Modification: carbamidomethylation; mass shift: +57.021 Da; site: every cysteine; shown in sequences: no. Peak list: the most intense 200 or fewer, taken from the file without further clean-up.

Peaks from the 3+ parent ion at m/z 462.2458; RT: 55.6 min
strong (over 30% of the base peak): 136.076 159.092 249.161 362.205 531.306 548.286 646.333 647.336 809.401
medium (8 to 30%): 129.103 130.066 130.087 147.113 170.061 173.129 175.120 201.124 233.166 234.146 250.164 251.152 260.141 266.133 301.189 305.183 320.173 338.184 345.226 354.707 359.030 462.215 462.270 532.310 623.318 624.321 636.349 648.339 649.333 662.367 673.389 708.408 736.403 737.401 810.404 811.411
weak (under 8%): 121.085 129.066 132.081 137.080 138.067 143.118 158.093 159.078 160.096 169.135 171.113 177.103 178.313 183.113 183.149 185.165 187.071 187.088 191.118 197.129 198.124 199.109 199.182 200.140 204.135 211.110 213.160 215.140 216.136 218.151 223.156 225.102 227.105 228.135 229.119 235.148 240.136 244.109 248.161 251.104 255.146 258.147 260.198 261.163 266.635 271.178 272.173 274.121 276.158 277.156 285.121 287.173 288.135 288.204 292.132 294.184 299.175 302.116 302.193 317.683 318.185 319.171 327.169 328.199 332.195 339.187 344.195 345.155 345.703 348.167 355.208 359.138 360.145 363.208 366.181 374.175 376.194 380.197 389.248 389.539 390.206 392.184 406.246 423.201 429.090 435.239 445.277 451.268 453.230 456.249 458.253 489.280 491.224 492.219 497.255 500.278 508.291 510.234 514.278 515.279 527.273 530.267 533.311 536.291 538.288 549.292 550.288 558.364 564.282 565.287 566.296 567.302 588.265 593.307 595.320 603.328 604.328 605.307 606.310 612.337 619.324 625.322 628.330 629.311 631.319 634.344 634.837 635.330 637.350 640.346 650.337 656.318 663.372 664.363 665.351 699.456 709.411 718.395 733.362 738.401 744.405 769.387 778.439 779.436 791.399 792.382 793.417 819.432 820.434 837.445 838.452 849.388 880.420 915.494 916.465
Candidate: SIHLDGLTWGASK
Estimated confidence: confident
Competing matches: none
Calculated monoisotopic mass: 1383.7147 Da
Explained intensity: 31%
Bonds covered: 11 of 12
Species: Zalophus californianus
Observed mass: 1383.716 Da
Residues whose order the peaks leave open: S1-I2
Fragment annotation: y4 at 362.21, imm. W at 159.09, y5 at 548.29, y1-H2O at 129.10, b6 at 623.32, y2 at 234.15, y1 at 147.11, b3 at 338.18, a2 at 173.13, y6 at 649.33, y1-NH3 at 130.09, y5-NH3 2+ at 266.13, b7 at 736.40, b2 at 201.12, b7 iso1 at 737.40, y3 at 305.18, b3-H2O at 320.17, a7 at 708.41, b6 iso1 at 624.32, y5 iso1 at 549.29, y4 iso1 at 363.21, b5 at 566.30, y2-H2O at 216.14, b4 at 451.27, y6 iso1 at 650.34, b6-H2O at 605.31, y8 at 819.43, internal HLDG at 423.20, internal HLD at 366.18, a6 at 595.32, y9-H2O at 916.47, b3 iso1 at 339.19, imm. W iso1 at 160.10, b8 at 837.45, b7-H2O at 718.40, y5-NH3 2+ iso1 at 266.64, b5 iso1 at 567.30, y8 iso1 at 820.43, a7 iso1 at 709.41, y2 iso1 at 235.15, internal TWG at 345.16, parent-H2O 3+ at 456.25, b7 iso2 at 738.40, b2-H2O at 183.11, y4-H2O at 344.20, y12-H2O 2+ at 640.35, y6-H2O at 631.32, b6-H2O iso1 at 606.31, b8 iso1 at 838.45, y3-H2O at 287.17, y7-H2O at 744.41, b6 iso2 at 625.32
Probably mixed in: LYDWGLR [z=2] - y1 at 175.12, b2 at 277.16, y2 at 288.20, y3 at 345.23, b3 at 392.18, y4 at 531.31, y5 at 646.33, y6 at 809.40

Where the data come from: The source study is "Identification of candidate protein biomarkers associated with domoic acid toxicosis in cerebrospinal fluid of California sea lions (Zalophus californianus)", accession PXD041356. The biological source of the sample is Zalophus californianus. Proteins were proteolysed with trypsin. What were the spectra measured on? Orbitrap Fusion Lumos.